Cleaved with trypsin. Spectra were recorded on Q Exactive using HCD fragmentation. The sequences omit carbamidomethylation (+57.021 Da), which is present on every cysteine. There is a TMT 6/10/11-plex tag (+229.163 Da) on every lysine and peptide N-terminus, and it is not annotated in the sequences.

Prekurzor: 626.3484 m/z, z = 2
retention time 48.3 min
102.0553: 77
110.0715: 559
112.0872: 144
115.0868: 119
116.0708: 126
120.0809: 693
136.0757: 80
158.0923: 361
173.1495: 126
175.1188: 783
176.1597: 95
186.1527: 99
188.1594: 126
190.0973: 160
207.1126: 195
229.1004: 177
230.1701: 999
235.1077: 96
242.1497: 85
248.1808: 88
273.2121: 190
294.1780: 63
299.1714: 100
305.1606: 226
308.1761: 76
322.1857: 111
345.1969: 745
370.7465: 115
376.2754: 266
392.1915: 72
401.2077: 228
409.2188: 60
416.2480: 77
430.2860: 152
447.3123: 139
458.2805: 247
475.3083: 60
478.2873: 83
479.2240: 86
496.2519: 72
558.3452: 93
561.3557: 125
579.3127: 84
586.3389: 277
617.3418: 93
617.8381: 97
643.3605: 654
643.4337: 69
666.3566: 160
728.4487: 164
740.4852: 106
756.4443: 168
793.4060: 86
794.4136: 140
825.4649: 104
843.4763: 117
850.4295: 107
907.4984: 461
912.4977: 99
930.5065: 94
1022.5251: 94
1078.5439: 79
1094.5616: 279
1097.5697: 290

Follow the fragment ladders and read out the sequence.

The precursor is at m/z 626.3484, its charge is 2+, and its neutral mass is 1250.682 Da.

y ladder, starting at 19.018 for water plus a proton, read from the C-terminus:
y1 175.1188: +156.1010 = R
y2 322.1857: +147.0669 = F
y3 409.2188: +87.0331 = S
y4 496.2519: +87.0331 = S
y6 666.3566: +170.1047 = a gap (could be A + V, or G + L/I, in either order)
y7 794.4136: +128.0570 = Q
y8 907.4984: +113.0848 = L/I
Difference between MH+ and the last y ion: 344.19 = tentatively D, after taking off the terminal +229.16

The b ladder begins at 1.007 (a proton) and is read from the N-terminus:
b1 345.1969: +344.1896 = tentatively D, after taking off the terminal +229.16
b2 458.2805: +113.0836 = L/I
b3 586.3389: +128.0584 = Q
b4 643.3605: +57.0216 = G
b5 756.4443: +113.0838 = L/I
b6 843.4763: +87.0320 = S
b7 930.5065: +87.0302 = S
From the final b ion to the full peptide (MH+, water subtracted): 303.17 = a gap (could be F + R, in either order)

Sequence with mass gaps: [344.1896 Da]LQGLSSFR. L stands for leucine or isoleucine, which have the same mass.

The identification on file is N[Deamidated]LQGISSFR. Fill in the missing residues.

Gap 344.1896 -> [TMT6plex]-N[Deamidated] (344.190)
The peptide's calculated mass is 1250.682 Da.

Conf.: very high
Peak annotations: 175.12 = y1, 322.19 = y2, 409.22 = y3, 496.25 = y4, 666.36 = y6, 794.41 = y7, 907.50 = y8, 345.20 = b1, 458.28 = b2, 586.34 = b3, 643.36 = b4, 756.44 = b5, 843.48 = b6, 930.51 = b7, 158.09 = y1-NH3, 305.16 = y2-NH3, 392.19 = y3-NH3, 479.22 = y4-NH3, 825.46 = b6-H2O, 912.50 = b7-H2O, 430.29 = a2, 558.35 = a3, 728.45 = a5, 617.34 = prec-H2O^2+, 617.84 = prec-NH3^2+, 207.11 = int SF-CO, 235.11 = int SF, 242.15 = int LQ, 299.17 = int LQG, 112.09 = imm R-NH3, 120.08 = imm F, 230.17 = intact tag